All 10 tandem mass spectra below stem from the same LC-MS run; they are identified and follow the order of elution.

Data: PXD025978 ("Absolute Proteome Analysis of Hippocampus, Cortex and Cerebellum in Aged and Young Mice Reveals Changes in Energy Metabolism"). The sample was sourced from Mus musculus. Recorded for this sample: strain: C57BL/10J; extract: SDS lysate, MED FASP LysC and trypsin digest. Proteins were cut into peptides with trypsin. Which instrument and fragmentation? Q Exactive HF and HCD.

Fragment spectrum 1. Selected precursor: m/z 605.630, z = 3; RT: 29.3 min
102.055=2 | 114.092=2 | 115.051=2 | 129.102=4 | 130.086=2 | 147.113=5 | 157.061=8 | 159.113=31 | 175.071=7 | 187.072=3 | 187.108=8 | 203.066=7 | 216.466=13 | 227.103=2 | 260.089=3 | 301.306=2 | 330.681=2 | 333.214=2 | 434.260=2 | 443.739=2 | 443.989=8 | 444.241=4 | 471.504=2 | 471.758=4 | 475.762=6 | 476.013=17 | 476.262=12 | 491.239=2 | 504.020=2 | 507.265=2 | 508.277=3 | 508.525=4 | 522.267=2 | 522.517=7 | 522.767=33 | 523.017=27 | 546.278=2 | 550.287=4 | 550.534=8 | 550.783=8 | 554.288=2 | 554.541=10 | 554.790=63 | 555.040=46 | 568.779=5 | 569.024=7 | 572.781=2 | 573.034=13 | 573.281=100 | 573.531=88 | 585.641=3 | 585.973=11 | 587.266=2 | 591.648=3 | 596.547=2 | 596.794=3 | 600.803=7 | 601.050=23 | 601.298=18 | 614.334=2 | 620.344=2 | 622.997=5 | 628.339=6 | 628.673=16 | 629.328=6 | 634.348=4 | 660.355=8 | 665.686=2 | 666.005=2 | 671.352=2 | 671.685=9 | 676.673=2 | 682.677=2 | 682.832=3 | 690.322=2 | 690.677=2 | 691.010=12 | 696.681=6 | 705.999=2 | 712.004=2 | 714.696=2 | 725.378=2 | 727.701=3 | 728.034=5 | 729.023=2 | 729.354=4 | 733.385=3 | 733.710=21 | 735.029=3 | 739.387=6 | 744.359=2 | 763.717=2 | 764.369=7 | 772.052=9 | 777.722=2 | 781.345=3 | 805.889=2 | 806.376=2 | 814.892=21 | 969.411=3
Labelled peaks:
159.113 → a_2
814.892 → y_15++
660.355 → y_6
187.108 → b_2
764.369 → y_14++
147.113 → y_1
129.102 → y_1-H2O
682.832 → y_13++
434.260 → y_4
130.086 → y_1-NH3
330.681 → y_6++
806.376 → y_15-NH3++
333.214 → y_3
102.055 → immonium E
805.889 → y_15-H2O++
546.278 → y_5-NH3
ID: SVTYTRGSDSTPETSVK (0.90)
Monoisotopic mass: 1813.8694 Da
Taxon: Mus musculus
Measured neutral mass: 1813.868 Da

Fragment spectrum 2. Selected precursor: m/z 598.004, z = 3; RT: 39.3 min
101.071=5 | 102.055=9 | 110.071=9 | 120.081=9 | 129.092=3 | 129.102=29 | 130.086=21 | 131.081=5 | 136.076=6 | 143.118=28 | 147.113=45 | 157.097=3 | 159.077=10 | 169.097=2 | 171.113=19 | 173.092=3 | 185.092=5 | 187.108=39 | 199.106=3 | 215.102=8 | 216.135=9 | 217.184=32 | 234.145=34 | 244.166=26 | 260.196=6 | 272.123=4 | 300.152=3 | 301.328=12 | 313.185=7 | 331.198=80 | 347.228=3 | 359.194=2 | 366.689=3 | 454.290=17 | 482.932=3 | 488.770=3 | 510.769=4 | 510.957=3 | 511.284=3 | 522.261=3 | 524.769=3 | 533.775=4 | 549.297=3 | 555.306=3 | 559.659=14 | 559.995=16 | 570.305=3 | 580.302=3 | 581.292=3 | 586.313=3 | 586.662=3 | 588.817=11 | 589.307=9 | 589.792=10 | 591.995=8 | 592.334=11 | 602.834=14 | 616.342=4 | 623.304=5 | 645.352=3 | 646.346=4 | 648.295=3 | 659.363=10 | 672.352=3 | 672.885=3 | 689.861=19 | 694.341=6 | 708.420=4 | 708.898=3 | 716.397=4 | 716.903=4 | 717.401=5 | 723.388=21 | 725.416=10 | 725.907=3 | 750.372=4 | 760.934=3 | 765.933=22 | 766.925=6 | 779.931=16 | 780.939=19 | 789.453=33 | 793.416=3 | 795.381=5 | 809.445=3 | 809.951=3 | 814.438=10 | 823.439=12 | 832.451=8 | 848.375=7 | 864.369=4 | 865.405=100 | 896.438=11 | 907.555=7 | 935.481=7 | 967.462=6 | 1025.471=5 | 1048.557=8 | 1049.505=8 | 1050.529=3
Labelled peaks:
147.113 → y_1
187.108 → a_2
234.145 → y_2
789.453 → y_16++
129.102 → y_1-H2O
130.086 → y_1-NH3
723.388 → b_15++
780.939 → y_16-NH3++
559.995 → y_17+++ isotope
779.931 → b_16++
559.659 → y_17+++
823.439 → b_17++
592.334 → parent-NH3+++
814.438 → b_17-H2O++
725.416 → y_14++
659.363 → b_14++
216.135 → y_2-H2O
110.071 → immonium H
215.102 → b_2
591.995 → parent-H2O+++
101.071 → immonium Q
717.401 → y_14-NH3++ isotope
272.123 → b_3
716.903 → y_14-NH3++
347.228 → y_3
760.934 → y_15++
555.306 → b_12++
ID: DVGAGARGLVGRAHQISK (0.90)
Monoisotopic mass: 1790.9864 Da
Taxon: Mus musculus
Measured neutral mass: 1790.990 Da
Likely interfering peptide: GLETTATYDPK (2+), giving b_2 171.113, y_2 244.166, b_3 300.152, y_3 359.194, y_5 623.304, y_6 694.341, y_7 795.381, y_8 896.438, y_9 1025.471

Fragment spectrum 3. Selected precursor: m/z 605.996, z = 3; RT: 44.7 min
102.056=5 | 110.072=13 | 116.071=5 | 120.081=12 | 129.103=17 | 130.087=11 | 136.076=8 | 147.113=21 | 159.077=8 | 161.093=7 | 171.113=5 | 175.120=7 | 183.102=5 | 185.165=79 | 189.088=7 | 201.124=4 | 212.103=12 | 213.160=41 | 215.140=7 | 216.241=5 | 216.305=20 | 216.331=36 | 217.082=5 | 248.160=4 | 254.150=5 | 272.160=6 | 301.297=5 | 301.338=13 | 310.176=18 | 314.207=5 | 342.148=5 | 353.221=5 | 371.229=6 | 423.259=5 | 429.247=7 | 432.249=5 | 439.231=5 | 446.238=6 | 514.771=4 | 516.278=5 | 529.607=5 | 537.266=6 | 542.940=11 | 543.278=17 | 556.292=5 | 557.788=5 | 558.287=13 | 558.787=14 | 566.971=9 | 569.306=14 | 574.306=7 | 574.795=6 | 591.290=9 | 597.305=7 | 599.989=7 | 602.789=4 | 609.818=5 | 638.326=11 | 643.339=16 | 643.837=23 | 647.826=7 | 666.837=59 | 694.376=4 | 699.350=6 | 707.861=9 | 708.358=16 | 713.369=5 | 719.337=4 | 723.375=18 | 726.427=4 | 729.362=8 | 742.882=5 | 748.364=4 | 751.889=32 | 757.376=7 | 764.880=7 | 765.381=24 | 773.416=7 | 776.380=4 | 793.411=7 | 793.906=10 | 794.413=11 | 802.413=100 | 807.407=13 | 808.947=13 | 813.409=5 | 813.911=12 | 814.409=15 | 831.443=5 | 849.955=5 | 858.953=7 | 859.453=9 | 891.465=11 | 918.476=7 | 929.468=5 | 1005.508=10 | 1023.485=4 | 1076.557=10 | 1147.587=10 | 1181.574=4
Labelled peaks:
802.413 → y_16++
185.165 → a_2
666.837 → y_13++
213.160 → b_2
751.889 → y_15++
147.113 → y_1
723.375 → y_14++
310.176 → y_2
129.103 → y_1-H2O
110.072 → immonium H
130.087 → y_1-NH3
638.326 → y_12++
794.413 → y_16-NH3++ isotope
1076.557 → y_9
1005.508 → y_8
1147.587 → y_10
793.906 → y_16-NH3++
859.453 → y_17++ isotope
136.076 → immonium Y
159.077 → int. TG
215.140 → int. LT
599.989 → parent-H2O+++
793.411 → y_16-H2O++
858.953 → y_17++
918.476 → y_7
371.229 → b_4
272.160 → int. LTG
831.443 → y_6
171.113 → int. GL
609.818 → y_11++
742.882 → y_15-H2O++
314.207 → b_3
849.955 → y_17-H2O++
423.259 → y_3
353.221 → b_4-H2O
254.150 → int. LTG-H2O
ID: VLTGLGGAAASSHRDIYK (0.99)
Monoisotopic mass: 1814.9639 Da
Taxon: Mus musculus
Measured neutral mass: 1814.966 Da

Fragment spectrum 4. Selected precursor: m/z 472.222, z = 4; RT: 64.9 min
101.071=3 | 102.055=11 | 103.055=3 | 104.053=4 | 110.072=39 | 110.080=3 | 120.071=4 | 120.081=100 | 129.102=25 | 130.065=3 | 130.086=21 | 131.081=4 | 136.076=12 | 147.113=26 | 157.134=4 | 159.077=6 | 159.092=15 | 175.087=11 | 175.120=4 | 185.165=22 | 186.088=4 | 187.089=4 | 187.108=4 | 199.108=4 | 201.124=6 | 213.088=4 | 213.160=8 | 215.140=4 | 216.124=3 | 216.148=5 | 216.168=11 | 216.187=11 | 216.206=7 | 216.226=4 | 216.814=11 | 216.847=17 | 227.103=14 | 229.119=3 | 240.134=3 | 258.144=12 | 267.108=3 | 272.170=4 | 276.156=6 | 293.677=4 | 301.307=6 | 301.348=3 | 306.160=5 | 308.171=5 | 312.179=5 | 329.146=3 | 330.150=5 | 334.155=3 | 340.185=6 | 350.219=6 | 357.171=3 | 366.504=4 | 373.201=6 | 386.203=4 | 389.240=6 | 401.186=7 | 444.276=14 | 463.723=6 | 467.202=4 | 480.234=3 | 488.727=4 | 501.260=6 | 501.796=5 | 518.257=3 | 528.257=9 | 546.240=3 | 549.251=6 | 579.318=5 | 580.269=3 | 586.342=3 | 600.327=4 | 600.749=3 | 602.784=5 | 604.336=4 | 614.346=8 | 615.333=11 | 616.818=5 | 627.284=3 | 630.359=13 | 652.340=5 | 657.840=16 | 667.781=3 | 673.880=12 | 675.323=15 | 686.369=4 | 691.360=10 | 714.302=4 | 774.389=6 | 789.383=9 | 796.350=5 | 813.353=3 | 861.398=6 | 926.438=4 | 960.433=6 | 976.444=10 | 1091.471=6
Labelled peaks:
120.081 → immonium F
110.072 → immonium H
147.113 → y_1
129.102 → y_1-H2O
130.086 → y_1-NH3
159.092 → immonium W
258.144 → y_2-H2O
615.333 → y_5
102.055 → immonium E
789.383 → y_7
276.156 → y_2
549.251 → b_8++
463.723 → y_8++
389.240 → y_3
861.398 → y_14-NH3++
340.185 → int. PEI
501.260 → y_4-NH3
960.433 → b_7
308.171 → y_5++
306.160 → a_2
366.504 → b_8+++
926.438 → y_8
714.302 → b_5
686.369 → y_6
580.269 → y_14+++
600.749 → b_9++
334.155 → b_2
480.234 → y_12+++
ID: FWNHEFVHCAPEIEK (0.99)
Monoisotopic mass: 1884.8617 Da
Taxon: Mus musculus
Measured neutral mass: 1884.859 Da

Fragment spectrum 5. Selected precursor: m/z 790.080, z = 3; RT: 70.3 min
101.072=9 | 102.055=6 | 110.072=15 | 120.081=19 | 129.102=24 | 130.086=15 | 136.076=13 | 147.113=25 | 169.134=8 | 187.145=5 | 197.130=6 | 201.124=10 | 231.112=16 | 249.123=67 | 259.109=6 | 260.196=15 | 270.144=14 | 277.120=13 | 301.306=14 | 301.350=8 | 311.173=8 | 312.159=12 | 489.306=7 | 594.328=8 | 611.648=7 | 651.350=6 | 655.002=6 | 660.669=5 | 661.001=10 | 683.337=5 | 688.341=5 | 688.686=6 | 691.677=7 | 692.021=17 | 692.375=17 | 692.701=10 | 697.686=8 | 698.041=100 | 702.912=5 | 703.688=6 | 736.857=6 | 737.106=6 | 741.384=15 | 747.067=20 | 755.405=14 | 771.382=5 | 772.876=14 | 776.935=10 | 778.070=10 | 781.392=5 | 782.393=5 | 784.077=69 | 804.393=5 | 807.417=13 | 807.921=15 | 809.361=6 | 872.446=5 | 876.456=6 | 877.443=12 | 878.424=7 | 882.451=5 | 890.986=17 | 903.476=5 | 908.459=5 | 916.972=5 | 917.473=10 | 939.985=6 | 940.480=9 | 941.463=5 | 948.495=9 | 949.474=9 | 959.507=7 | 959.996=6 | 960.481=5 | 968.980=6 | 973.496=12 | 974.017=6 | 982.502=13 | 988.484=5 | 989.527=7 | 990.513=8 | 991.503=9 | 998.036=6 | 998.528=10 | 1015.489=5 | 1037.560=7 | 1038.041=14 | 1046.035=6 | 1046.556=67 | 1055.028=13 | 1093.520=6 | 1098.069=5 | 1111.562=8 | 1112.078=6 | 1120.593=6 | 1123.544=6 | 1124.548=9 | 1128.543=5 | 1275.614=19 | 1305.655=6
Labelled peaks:
698.041 → y_18+++
784.077 → parent-H2O+++
1046.556 → y_18++
249.123 → a_2
147.113 → y_1
129.102 → y_1-H2O
747.067 → y_19+++
120.081 → immonium F
890.986 → y_15++
130.086 → y_1-NH3
807.921 → b_14++ isotope
110.072 → immonium H
741.384 → b_13-NH3++
260.196 → y_2
755.405 → y_6
1038.041 → y_18-NH3++
1055.028 → b_18++
277.120 → b_2
807.417 → b_14++
776.935 → y_13++
101.072 → immonium Q
948.495 → y_16++
940.480 → b_16++
169.134 → int. PV-CO
1111.562 → b_19++
489.306 → y_4
1037.560 → y_18-H2O++
989.527 → y_17-NH3++
1046.035 → b_18-H2O++
998.036 → y_17++
939.985 → y_16-NH3++
102.055 → a_1
259.109 → b_2-H2O
197.130 → int. PV
ID: EFPVDVEGSRRLIDEHTQLK (0.90)
Monoisotopic mass: 2367.2183 Da
Taxon: Mus musculus
Measured neutral mass: 2367.218 Da

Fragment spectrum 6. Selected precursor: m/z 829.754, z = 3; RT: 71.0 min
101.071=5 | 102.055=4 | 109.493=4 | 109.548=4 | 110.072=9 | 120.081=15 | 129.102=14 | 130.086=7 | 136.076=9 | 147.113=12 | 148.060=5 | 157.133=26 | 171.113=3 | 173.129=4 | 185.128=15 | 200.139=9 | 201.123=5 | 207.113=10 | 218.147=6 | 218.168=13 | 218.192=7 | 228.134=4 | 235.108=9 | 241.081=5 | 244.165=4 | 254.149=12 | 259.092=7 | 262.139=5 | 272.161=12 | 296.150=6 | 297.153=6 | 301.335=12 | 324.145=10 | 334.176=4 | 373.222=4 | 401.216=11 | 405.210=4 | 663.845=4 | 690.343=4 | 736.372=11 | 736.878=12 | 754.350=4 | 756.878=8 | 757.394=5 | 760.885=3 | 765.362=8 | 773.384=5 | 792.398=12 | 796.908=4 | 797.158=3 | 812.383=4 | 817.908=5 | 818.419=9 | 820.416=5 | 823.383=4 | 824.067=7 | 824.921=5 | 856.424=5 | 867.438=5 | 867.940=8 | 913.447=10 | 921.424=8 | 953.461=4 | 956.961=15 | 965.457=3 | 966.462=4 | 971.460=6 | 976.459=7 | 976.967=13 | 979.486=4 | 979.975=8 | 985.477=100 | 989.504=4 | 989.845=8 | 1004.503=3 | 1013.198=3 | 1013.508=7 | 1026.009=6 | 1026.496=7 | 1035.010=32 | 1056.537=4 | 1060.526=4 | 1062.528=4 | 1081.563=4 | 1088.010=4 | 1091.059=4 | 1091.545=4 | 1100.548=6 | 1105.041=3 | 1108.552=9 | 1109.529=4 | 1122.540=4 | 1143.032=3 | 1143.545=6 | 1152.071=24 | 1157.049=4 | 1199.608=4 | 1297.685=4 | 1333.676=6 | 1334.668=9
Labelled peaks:
985.477 → y_18++
1035.010 → y_19++
157.133 → a_2
1152.071 → y_21++
120.081 → immonium F
956.961 → y_17++
185.128 → b_2
129.102 → y_1-H2O
976.967 → y_18-NH3++
272.161 → b_3
147.113 → y_1
792.398 → y_14++
254.149 → b_3-H2O
401.216 → b_4-H2O
207.113 → int. SF-CO
913.447 → y_16++
1108.552 → y_20++
235.108 → int. SF
136.076 → immonium Y
756.878 → y_13++
130.086 → y_1-NH3
976.459 → y_18-H2O++
824.067 → parent-NH3+++
1026.496 → y_19-NH3++
1143.545 → b_12-H2O
1026.009 → y_19-H2O++
856.424 → y_15++
757.394 → y_7-NH3
201.123 → int. IS
101.071 → immonium Q
173.129 → int. IS-CO
334.176 → int. SFV
244.165 → a_3
663.845 → y_11++
1199.608 → y_22-H2O++
102.055 → immonium E
ID: AISFVGSNQAGEYIFERGSRNGK (0.99)
Monoisotopic mass: 2486.2302 Da
Taxon: Mus musculus
Measured neutral mass: 2486.240 Da

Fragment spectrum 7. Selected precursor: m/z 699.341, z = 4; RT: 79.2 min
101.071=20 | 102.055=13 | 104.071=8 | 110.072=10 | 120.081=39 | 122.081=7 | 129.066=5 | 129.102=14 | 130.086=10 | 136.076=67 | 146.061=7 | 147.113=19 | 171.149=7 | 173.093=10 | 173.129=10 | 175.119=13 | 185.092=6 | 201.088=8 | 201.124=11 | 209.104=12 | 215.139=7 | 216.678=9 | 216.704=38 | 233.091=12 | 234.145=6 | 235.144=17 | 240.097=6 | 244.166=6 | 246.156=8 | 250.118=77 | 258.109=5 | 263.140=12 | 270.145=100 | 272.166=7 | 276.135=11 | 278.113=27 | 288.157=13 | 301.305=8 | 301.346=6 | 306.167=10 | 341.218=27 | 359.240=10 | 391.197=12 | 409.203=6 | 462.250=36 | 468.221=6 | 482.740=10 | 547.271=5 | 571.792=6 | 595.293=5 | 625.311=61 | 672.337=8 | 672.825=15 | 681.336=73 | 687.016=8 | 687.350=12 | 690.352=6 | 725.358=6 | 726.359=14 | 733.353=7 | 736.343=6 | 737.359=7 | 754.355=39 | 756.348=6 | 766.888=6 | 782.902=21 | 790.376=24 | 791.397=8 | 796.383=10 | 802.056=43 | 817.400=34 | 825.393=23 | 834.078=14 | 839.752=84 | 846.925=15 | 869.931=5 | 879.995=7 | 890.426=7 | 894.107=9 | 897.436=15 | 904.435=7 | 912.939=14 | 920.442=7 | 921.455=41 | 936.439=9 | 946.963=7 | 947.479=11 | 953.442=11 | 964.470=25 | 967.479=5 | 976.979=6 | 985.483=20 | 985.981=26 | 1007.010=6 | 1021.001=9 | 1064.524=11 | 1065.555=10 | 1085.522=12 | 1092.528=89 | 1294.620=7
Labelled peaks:
839.752 → y_21+++
250.118 → a_2
136.076 → immonium Y
625.311 → y_5
802.056 → y_20+++
921.455 → b_15++
754.355 → y_6
462.250 → y_4
278.113 → b_2
985.981 → b_16++ isotope
825.393 → y_7
101.071 → immonium Q
985.483 → b_16++
912.939 → b_15-NH3++
175.119 → y_1
102.055 → immonium E
687.350 → y_17+++ isotope
1085.522 → b_18++
391.197 → b_3
953.442 → y_8
359.240 → y_3
894.107 → y_22+++
1021.001 → b_17++
246.156 → y_2
687.016 → y_17+++
725.358 → y_18+++
976.979 → b_16-NH3++
468.221 → y_8-H2O++
766.888 → b_12++
736.343 → y_6-H2O
ID: NYITEDELRRELPPDQAEYCIAR (0.99)
Monoisotopic mass: 2793.3392 Da
Taxon: Mus musculus
Measured neutral mass: 2793.335 Da

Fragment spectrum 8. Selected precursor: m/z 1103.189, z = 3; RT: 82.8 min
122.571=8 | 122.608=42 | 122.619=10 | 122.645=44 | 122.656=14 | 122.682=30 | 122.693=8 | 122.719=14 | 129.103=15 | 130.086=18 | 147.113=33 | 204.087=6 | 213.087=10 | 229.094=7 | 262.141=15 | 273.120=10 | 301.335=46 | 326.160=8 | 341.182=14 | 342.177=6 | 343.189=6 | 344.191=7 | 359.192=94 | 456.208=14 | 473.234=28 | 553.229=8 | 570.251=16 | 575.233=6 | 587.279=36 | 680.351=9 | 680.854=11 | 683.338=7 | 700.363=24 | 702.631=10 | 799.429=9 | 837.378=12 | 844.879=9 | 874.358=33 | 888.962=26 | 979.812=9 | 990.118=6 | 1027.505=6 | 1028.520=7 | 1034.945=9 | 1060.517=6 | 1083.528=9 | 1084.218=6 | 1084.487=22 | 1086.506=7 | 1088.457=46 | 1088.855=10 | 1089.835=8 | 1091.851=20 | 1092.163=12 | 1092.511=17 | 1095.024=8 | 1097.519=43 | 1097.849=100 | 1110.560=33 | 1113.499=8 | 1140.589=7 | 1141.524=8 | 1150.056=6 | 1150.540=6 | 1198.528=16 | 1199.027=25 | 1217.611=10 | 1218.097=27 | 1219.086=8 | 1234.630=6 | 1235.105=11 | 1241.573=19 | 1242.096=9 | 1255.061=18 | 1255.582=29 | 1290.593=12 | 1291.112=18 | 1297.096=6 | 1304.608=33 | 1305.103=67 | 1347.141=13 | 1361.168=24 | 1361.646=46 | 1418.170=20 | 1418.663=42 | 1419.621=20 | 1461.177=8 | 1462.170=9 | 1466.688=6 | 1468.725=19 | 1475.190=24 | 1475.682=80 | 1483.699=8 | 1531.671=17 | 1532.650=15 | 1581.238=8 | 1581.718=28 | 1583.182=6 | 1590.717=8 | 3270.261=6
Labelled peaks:
1097.849 → parent-NH3+++ isotope
359.192 → y_3
1475.682 → b_26++ isotope
1305.103 → b_23++ isotope
1088.457 → b_9
1097.519 → parent-NH3+++
1418.663 → b_25++ isotope
587.279 → y_5
147.113 → y_1
874.358 → b_7
1304.608 → b_23++
1110.560 → y_20++
473.234 → y_4
888.962 → y_16++
1199.027 → b_21++ isotope
1475.190 → b_26++
1361.168 → b_24++
700.363 → y_6
1084.487 → b_18++
1418.170 → b_25++
130.086 → y_1-NH3
1255.061 → b_22++
1531.671 → b_13
570.251 → b_4-H2O
1198.528 → b_21++
262.141 → y_2
129.103 → y_1-H2O
456.208 → y_4-NH3
341.182 → y_3-H2O
1217.611 → y_22++
799.429 → y_7
1034.945 → b_17++
1141.524 → b_20++
1581.238 → b_28++
326.160 → b_2-NH3
683.338 → y_6-NH3
229.094 → int. GGN
1140.589 → y_11
342.177 → y_6-NH3++
343.189 → b_2
1466.688 → b_26-NH3++
ID: WRMNNGDVDLTNDRYSMVGGNLVINNPDK (0.99)
Monoisotopic mass: 3306.5510 Da
Taxon: Mus musculus
Measured neutral mass: 3306.545 Da

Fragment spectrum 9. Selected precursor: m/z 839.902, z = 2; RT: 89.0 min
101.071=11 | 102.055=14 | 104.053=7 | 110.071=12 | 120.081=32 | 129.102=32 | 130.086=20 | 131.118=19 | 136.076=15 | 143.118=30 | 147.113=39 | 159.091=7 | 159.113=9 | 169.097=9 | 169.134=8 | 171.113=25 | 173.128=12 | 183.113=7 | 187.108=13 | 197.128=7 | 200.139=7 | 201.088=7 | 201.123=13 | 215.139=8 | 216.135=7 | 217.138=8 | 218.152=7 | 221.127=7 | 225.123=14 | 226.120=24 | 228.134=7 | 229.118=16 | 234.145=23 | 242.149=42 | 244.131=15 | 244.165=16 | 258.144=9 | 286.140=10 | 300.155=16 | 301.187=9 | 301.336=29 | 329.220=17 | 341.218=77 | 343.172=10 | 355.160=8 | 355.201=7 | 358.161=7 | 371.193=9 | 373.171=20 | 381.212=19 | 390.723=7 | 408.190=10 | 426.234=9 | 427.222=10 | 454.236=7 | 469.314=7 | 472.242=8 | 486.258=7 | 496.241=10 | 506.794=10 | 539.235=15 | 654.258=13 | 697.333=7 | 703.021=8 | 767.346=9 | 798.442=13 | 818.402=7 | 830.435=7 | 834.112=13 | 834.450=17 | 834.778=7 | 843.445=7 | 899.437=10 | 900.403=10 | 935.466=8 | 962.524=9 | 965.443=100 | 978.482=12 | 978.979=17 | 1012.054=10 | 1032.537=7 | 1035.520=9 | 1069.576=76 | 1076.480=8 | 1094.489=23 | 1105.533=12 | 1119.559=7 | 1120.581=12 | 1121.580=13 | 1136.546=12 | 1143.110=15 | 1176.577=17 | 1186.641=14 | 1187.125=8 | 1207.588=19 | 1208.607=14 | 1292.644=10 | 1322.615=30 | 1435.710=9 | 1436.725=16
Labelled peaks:
965.443 → y_9
147.113 → y_1
129.102 → y_1-H2O
1322.615 → y_12
226.120 → b_3-H2O
1094.489 → y_10
130.086 → y_1-NH3
373.171 → int. SGID
1207.588 → y_11
539.235 → y_5
244.131 → b_3
102.055 → immonium E
187.108 → b_2
201.123 → y_2-NH3
654.258 → y_6
286.140 → int. GID
427.222 → int. PTID
408.190 → y_4
767.346 → y_7
258.144 → int. SGI
159.113 → a_2
169.097 → b_2-H2O
1076.480 → y_10-H2O
472.242 → b_5
218.152 → y_2
200.139 → y_2-H2O
216.135 → a_3
104.053 → immonium M
454.236 → b_5-H2O
358.161 → int. DLE
ID: VSGIDLEPTIDMSCAK (0.99)
Monoisotopic mass: 1677.7954 Da
Taxon: Mus musculus
Measured neutral mass: 1677.789 Da
Likely interfering peptide: RADLAISAITITPERESVVDFSK (3+), giving y_2 234.145, b_3 343.172, y_3 381.212, y_4 496.241, y_11 1292.644

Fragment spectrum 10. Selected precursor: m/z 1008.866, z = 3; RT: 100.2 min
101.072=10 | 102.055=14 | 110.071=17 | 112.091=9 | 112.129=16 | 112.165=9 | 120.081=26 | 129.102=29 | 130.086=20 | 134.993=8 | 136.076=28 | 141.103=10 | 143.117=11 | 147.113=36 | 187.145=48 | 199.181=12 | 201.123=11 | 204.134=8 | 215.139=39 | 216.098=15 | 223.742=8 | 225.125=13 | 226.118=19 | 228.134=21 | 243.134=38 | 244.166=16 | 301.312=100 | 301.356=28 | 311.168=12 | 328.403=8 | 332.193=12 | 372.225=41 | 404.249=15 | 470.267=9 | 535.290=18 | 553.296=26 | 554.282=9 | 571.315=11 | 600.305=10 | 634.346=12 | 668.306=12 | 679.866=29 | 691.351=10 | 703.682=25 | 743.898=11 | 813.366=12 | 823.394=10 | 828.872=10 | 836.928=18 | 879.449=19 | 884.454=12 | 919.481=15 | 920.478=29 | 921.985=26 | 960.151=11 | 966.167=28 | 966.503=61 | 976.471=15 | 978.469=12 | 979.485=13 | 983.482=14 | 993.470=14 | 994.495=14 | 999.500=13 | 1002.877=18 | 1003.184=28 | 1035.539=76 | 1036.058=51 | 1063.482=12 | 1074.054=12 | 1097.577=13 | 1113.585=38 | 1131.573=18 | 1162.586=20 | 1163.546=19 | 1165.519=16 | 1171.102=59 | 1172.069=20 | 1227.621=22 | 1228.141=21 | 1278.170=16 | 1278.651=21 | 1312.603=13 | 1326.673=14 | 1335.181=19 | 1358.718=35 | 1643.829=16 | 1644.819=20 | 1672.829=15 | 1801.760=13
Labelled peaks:
1035.539 → y_22++
1171.102 → y_25++
215.139 → a_2
243.134 → b_2
1113.585 → y_24++
147.113 → y_1
1358.718 → y_13
920.478 → y_9
679.866 → y_13++
129.102 → y_1-H2O
1003.184 → parent-NH3+++
921.985 → y_19++
553.296 → b_5-H2O
1227.621 → y_26++
228.134 → int. GGL
1162.586 → y_25-NH3++
130.086 → y_1-NH3
1335.181 → y_28++
226.118 → int. GAP
1002.877 → parent-H2O+++
836.928 → y_17++
1278.170 → y_27++
404.249 → y_4
1672.829 → y_17
1326.673 → y_28-NH3++
102.055 → a_1
225.125 → b_2-H2O
884.454 → y_18-H2O++
743.898 → y_15++
571.315 → b_5
470.267 → b_4
554.282 → b_5-NH3
ID: EIINTIDGVGGLGIGEGAPEIVTGSRDGTVK (0.90)
Monoisotopic mass: 3023.5775 Da
Measured neutral mass: 3023.576 Da